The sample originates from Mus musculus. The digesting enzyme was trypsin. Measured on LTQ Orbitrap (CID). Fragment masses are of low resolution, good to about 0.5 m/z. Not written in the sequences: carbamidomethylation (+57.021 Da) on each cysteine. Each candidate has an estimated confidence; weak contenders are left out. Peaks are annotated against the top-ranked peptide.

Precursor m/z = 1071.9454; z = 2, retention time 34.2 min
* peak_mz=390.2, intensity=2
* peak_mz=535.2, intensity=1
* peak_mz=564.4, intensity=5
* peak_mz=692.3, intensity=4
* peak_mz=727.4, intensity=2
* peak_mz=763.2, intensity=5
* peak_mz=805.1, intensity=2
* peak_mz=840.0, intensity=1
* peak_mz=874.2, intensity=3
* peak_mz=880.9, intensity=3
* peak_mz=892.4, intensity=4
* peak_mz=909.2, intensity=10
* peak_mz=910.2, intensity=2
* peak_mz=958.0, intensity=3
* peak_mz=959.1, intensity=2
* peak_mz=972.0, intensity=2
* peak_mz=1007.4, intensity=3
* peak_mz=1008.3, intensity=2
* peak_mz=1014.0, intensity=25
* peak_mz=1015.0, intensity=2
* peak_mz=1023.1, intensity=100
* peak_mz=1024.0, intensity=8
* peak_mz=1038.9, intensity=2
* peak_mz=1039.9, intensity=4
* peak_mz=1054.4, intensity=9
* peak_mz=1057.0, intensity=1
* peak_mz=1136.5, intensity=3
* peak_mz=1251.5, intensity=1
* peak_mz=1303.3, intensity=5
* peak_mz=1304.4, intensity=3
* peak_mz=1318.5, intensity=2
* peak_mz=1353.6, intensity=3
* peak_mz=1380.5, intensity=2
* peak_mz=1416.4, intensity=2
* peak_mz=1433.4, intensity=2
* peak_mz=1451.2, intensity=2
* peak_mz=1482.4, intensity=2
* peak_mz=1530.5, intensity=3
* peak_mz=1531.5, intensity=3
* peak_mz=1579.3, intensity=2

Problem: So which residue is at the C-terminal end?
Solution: The residue is arginine (R).

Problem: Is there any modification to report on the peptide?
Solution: Yes, report phosphorylation on S9.

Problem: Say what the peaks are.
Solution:
- 390.2: y3
- 564.4: y5
- 692.3: y6
- 763.2: y7
- 874.2: y8-H2O
- 892.4: y8
- 909.2: y17-H3PO4^2 or b9-H3PO4
- 958.0: y17^2
- 1023.1: precursor-H3PO4^2
- 1251.5: b11
- 1303.3: y11
- 1304.4: y11 M+1
- 1318.5: y12-H3PO4
- 1353.6: b13-H3PO4
- 1380.5: b12
- 1416.4: y12
- 1433.4: b13-H2O
- 1530.5: y13
- 1531.5: y13 M+1
- 1579.3: b14

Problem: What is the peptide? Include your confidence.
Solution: {"LDGPTENIS(ph)EDEAQSSSQR": "99%"}

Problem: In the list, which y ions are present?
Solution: y3, y5, y6, y7, y8, y11, y12, y13 and y17.